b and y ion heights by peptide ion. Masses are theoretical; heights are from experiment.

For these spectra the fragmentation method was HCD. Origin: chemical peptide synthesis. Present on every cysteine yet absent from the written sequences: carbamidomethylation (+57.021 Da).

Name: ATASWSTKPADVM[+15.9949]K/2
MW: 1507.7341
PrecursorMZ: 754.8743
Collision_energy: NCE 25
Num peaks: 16
147.11 17 y(1)
294.15 33 y(2)
331.16 33 b(4)
393.22 50 y(3)
589.80 17 y(10)²⁺
633.31 50 y(11)²⁺
668.83 50 y(12)²⁺
676.33 100 y(6)
719.36 17 y(13)²⁺
804.43 33 y(7)
833.42 33 b(8)
905.48 33 y(8)
992.51 83 y(9)
1116.53 50 b(11)
1178.59 17 y(10)
1215.60 17 b(12)

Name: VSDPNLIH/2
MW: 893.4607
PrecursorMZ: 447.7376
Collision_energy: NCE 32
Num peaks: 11
156.08 83 y(1)
187.11 34 b(2)
269.16 47 y(2)
297.17 33 y(5)²⁺
302.13 4 b(3)
354.69 2 y(6)²⁺
382.24 15 y(3)
496.29 15 y(4)
593.34 100 y(5)
708.37 17 y(6)
795.40 32 y(7)

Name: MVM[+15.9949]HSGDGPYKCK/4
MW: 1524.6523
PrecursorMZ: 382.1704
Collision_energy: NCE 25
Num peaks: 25
147.11 5 y(1)
231.12 5 b(2)
258.11 2 b(4)²⁺
299.65 1 y(4)²⁺
307.14 20 y(2)
337.82 3 y(9)³⁺
348.18 14 y(5)²⁺
376.69 97 y(6)²⁺
383.51 21 y(10)³⁺
387.65 2 b(7)²⁺
416.16 5 b(8)²⁺
432.52 61 y(11)³⁺
434.21 4 y(7)²⁺
435.24 16 y(3)
462.72 16 y(8)²⁺
465.54 100 y(12)³⁺
506.23 45 y(9)²⁺
574.76 63 y(10)²⁺
598.30 18 y(4)
648.28 14 y(11)²⁺
695.35 4 y(5)
752.38 6 y(6)
831.31 2 b(8)
924.42 2 y(8)
1011.46 3 y(9)

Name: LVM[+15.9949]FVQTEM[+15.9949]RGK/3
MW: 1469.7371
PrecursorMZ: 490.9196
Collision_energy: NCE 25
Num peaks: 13
147.11 2 y(1)
213.16 15 b(2)
360.20 6 b(3)
369.18 1 y(6)²⁺
433.21 3 y(7)²⁺
507.27 3 y(4)
556.28 24 y(9)²⁺
629.80 100 y(10)²⁺
636.31 2 y(5)
679.33 24 y(11)²⁺
737.36 4 y(6)
865.42 4 y(7)
964.48 2 b(8)

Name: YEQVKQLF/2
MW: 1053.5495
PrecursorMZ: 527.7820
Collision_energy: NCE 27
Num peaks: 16
166.09 100 y(1)
279.17 26 y(2)
293.11 83 b(2)
381.73 7 y(6)²⁺
388.70 9 b(6)²⁺
407.23 4 y(3)
421.17 44 b(3)
445.24 9 b(7)²⁺
520.24 17 b(4)
535.32 54 y(4)
634.39 40 y(5)
648.34 12 b(5)
762.45 70 y(6)
776.39 63 b(6)
889.48 46 b(7)
891.49 27 y(7)

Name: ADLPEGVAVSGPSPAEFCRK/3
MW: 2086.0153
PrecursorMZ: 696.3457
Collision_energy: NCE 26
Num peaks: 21
187.07 5 b(2)
300.16 6 b(3)
454.23 9 y(7)²⁺
546.27 4 y(9)²⁺
574.78 9 y(10)²⁺
610.31 2 y(4)
618.30 18 y(11)²⁺
667.83 11 y(12)²⁺
682.34 2 b(7)
703.35 34 y(13)²⁺
752.88 5 y(14)²⁺
753.38 6 b(8)
781.39 31 y(15)²⁺
845.91 18 y(16)²⁺
894.44 100 y(17)²⁺
907.45 7 y(7)
950.98 4 y(18)²⁺
994.48 1 y(8)
1091.53 2 y(9)
1148.55 4 y(10)
1235.58 6 y(11)

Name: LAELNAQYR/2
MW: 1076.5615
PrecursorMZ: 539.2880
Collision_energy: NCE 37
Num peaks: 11
175.12 24 y(1)
185.13 87 b(2)
269.14 1 y(4)²⁺
314.17 29 b(3)
338.18 20 y(2)
466.24 22 y(3)
537.28 42 y(4)
651.32 100 y(5)
764.40 83 y(6)
893.45 98 y(7)
964.48 61 y(8)

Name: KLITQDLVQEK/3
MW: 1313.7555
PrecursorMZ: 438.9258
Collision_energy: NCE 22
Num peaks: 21
147.11 8 y(1)
228.66 1 b(4)²⁺
242.19 4 b(2)
252.14 6 y(4)²⁺
276.16 5 y(2)
292.69 3 b(5)²⁺
308.69 7 y(5)²⁺
350.21 8 b(6)²⁺
355.27 23 b(3)
366.20 2 y(6)²⁺
404.21 33 y(3)
406.75 5 b(7)²⁺
430.23 9 y(7)²⁺
456.32 13 b(4)
480.75 3 y(8)²⁺
503.28 100 y(4)
584.38 7 b(5)
616.37 30 y(5)
699.40 70 b(6)
731.39 44 y(6)
812.49 11 b(7)

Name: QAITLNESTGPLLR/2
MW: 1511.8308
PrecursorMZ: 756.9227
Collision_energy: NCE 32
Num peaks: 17
175.12 39 y(1)
200.10 53 b(2)
288.20 9 y(2)
313.19 42 b(3)
414.23 13 b(4)
498.34 12 y(4)
527.32 3 b(5)
555.36 28 y(5)
600.83 2 y(11)²⁺
656.41 21 y(6)
743.44 55 y(7)
872.48 39 y(8)
986.53 100 y(9)
1099.61 44 y(10)
1200.66 84 y(11)
1313.74 31 y(12)
1384.78 5 y(13)

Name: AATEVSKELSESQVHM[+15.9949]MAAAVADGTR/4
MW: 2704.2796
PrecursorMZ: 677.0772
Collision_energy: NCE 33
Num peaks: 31
143.08 18 b(2)
175.12 22 y(1)
244.13 12 b(3)
333.19 79 y(3)
373.17 4 b(4)
448.22 46 y(4)
449.22 4 y(13)³⁺
472.24 4 b(5)
519.25 100 y(5)
618.32 35 y(6)
623.79 10 y(12)²⁺
689.36 31 y(7)
716.35 6 y(20)³⁺
745.36 16 y(21)³⁺
760.39 25 y(8)
778.38 13 y(22)³⁺
780.87 6 y(15)²⁺
816.41 19 b(8)
831.43 15 y(9)
845.39 7 y(16)²⁺
855.08 7 y(24)³⁺
872.41 26 b(16)²⁺
888.90 12 y(17)²⁺
937.93 21 b(17)²⁺
945.45 16 y(18)²⁺
962.47 20 y(10)
973.45 28 b(18)²⁺
1008.97 26 b(19)²⁺
1009.97 13 y(19)²⁺
1044.49 11 b(20)²⁺
1109.51 12 y(11)

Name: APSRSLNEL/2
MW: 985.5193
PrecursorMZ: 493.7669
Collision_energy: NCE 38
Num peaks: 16
132.10 57 y(1)
169.10 16 b(2)
256.13 2 b(3)
261.14 3 y(2)
363.70 5 b(7)²⁺
375.19 5 y(3)
412.23 14 b(4)
428.22 10 b(8)²⁺
458.25 4 y(8)²⁺
499.26 19 b(5)
612.35 32 b(6)
726.39 100 b(7)
731.40 6 y(6)
818.44 60 y(7)
855.43 34 b(8)
915.49 28 y(8)